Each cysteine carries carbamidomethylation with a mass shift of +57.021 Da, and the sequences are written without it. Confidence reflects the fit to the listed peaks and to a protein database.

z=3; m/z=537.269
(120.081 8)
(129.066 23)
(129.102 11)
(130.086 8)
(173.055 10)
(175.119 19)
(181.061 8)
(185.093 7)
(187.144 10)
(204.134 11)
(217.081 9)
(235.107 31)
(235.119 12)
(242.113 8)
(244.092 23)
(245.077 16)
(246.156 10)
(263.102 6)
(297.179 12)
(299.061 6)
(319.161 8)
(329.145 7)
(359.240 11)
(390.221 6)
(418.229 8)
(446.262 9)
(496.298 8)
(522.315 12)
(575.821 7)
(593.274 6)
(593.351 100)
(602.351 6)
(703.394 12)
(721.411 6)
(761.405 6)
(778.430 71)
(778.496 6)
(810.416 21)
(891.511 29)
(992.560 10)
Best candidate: AGDESGTTLGQPHLAR
Estimated confidence: 99%
Alternative assignments: nothing close
Chemical formula: C66H108N22O25 | Theoretical neutral mass: 1608.7856 Da | Cleavages seen: 12 of 15 | Protein: protein-synthesizing GTPase (EIF2S3B, A0A671XBB7) | Residues: 2-17 | Taxon: Sparus aurata | Precursor neutral mass: 1608.785 Da | Order taken from the database: A1-G2, E4-S5, G6-T7
Interpreted peaks:
(120.081 8) <n/a>
(129.066 23) <b2>
(129.102 11) <n/a>
(130.086 8) <n/a>
(173.055 10) <internal-GD>
(175.119 19) <y1>
(181.061 8) <n/a>
(185.093 7) <n/a>
(187.144 10) <n/a>
(204.134 11) <n/a>
(217.081 9) <internal-ES>
(235.107 31) <n/a>
(235.119 12) <internal-PH>
(242.113 8) <n/a>
(244.092 23) <b3>
(245.077 16) <internal-DE>
(246.156 10) <y2>
(263.102 6) <n/a>
(297.179 12) <y5++>
(299.061 6) <n/a>
(319.161 8) <n/a>
(329.145 7) <n/a>
(359.240 11) <y3>
(390.221 6) <n/a>
(418.229 8) <n/a>
(446.262 9) <y8++>
(496.298 8) <y4>
(522.315 12) <n/a>
(575.821 7) <y11++>
(593.274 6) <n/a>
(593.351 100) <y5>
(602.351 6) <n/a>
(703.394 12) <n/a>
(721.411 6) <y6>
(761.405 6) <y7-NH3>
(778.430 71) <y7>
(778.496 6) <n/a>
(810.416 21) <n/a>
(891.511 29) <y8>
(992.560 10) <y9>

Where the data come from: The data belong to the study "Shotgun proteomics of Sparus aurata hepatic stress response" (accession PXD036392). Origin (species): Sparus aurata. Sample details: material: liver; trial: net handling; time: 45 days. The protein sample was treated with trypsin for digestion. The experiment used Q Exactive as its mass spectrometer.